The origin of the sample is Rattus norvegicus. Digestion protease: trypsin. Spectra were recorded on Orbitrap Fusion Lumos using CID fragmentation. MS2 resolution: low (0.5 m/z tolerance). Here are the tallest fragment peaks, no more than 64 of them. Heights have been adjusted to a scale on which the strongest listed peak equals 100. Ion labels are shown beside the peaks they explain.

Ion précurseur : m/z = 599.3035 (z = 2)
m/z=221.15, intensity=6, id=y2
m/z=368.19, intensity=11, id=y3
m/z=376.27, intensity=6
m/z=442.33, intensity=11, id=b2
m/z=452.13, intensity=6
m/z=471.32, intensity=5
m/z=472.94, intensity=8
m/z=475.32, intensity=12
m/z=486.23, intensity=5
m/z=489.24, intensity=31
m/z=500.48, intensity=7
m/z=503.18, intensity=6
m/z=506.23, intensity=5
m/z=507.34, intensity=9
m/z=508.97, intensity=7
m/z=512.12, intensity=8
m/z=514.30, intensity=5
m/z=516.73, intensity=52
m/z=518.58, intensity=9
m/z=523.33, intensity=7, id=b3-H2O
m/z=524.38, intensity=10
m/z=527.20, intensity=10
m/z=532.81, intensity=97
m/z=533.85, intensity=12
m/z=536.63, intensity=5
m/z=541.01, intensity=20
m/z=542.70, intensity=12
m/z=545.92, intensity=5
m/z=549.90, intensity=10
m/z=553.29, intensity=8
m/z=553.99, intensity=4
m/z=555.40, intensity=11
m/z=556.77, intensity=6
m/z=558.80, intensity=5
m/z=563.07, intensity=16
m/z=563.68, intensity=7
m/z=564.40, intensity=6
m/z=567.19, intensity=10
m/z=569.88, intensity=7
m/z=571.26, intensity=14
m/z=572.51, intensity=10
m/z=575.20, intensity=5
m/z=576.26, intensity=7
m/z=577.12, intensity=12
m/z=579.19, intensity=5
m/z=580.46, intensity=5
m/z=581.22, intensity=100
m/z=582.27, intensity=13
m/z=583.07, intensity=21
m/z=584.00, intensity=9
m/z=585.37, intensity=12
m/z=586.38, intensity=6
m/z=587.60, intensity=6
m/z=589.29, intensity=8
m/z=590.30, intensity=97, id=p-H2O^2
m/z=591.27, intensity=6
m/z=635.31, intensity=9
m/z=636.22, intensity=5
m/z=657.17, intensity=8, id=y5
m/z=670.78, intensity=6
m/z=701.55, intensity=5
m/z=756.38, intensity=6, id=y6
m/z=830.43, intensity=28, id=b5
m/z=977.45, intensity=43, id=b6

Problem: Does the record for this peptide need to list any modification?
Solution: Yes. Modification entry: a TMT 6/10/11-plex tag on the N-terminus and carbamidomethylation on C4.

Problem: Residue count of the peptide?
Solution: The peptide has 8 residues.

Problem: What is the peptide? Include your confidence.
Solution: [TMT6plex]-LVVC[Carbamidomethyl]EFSD
Match confidence: 95%

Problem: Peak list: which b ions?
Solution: b2, b5 and b6.